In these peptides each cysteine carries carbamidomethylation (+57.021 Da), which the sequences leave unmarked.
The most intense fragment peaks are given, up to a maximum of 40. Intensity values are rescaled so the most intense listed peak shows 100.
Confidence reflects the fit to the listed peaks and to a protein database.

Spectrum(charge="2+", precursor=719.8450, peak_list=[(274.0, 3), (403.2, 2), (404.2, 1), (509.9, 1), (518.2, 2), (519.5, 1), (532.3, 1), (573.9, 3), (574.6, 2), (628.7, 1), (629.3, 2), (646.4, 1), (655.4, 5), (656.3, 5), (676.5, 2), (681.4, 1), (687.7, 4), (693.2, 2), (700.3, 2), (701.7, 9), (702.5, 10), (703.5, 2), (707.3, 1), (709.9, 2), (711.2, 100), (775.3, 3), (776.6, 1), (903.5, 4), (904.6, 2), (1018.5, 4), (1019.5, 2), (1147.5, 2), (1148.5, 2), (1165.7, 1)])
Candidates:
#1 EYKDKNEEEVR	very strong, 99%
Mods: none | Elemental formula: C60H95N17O24 | Theoretical neutral mass: 1437.6736 Da | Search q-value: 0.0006 | From protein: Cathepsin S (Ctss, O70370) | Species: Mus musculus | Stretches of unproven order: K3-D4, N6-E9, V10-R11
Fragment ions:
274.0 → y2
775.3 → y6
903.5 → y7
573.9 → y9²⁺
655.4 → y10²⁺
518.2 → b4-H2O
1147.5 → b9-H2O
711.2 → precursor-H2O²⁺
904.6 → y7 M+1

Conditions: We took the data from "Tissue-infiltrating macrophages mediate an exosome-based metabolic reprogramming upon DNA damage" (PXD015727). In terms of species, the sample is from Mus musculus. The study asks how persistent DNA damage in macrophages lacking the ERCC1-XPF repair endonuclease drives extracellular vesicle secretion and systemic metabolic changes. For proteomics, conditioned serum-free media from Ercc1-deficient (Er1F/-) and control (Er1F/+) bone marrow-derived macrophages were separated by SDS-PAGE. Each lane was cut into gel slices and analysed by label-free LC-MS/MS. The peptides result from digestion with trypsin. Instrument used: LTQ Orbitrap. The fragment scans are low resolution (about ±0.5 m/z).